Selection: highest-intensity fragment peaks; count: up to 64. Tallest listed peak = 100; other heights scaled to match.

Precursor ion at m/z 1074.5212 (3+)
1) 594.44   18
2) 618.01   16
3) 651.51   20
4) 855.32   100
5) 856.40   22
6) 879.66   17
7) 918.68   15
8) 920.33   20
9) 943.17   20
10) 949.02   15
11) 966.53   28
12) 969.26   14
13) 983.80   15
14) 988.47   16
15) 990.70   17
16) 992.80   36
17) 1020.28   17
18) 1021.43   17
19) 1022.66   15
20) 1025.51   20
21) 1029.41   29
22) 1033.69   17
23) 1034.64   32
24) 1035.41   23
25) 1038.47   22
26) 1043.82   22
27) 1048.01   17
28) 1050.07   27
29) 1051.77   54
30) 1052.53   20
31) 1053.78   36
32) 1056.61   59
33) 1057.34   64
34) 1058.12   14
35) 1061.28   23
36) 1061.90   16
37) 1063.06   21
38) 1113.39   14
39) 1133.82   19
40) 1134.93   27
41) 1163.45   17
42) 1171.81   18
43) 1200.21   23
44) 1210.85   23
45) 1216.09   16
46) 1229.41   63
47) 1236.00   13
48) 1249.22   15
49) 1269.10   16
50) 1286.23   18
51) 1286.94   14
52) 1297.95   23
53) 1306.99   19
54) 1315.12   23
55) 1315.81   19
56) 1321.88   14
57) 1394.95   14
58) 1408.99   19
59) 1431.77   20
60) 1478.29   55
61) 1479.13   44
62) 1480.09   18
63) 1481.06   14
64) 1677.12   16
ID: M(+15.99)VLSYVDNLPTGNEEGLFYALDLGGTNFR
Posterior probability: 90%
Elemental formula: C144H217N35O47S | Theoretical neutral mass: 3220.5387 Da | Explained intensity: 19% | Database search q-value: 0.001 | Observed mass: 3220.542 Da | Residues whose order the peaks leave open: M1-L3, S4-L9, P10-A20, D22-L23, G25-R29
Peaks accounted for:
1051.77: b9
992.80: y9
1034.64: b9-17
1315.12: b24(2+)
651.51: y6
1431.77: y26(2+)
1306.99: y24(2+) or b12
1286.23: b23(2+)
594.44: y5
1033.69: b9-18
1163.45: b21-18(2+)
879.66: y8

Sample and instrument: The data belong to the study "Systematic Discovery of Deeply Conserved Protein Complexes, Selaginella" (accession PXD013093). Sample origin: Selaginella moellendorffii. Experimental condition: run type: fraction series; material: green tissue; extract: native protein extract, size exclusion chromatography; fraction: SEC fraction 12. The peptides come from proteins digested with trypsin. For these measurements the instrument was Orbitrap Fusion Lumos. MS2 resolution: low (0.5 m/z tolerance).